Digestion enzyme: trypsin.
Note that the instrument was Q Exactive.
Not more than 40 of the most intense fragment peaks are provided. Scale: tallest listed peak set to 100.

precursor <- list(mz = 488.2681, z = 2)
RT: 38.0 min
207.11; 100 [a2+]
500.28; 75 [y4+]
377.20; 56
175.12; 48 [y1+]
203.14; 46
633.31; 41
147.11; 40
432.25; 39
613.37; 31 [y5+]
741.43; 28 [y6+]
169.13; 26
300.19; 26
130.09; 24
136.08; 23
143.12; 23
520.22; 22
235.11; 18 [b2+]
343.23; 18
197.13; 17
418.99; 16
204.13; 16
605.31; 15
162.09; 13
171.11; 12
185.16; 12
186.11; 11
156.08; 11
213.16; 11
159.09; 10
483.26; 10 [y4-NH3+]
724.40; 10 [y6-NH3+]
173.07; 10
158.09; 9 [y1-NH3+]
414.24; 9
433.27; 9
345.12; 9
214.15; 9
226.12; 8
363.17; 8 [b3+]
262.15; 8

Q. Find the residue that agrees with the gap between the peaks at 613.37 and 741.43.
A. Here the gap is 128.06, a match for glutamine (Q) with its residue mass of 128.06.

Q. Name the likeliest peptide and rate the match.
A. SFQLPVER
Estimated probability: 0.99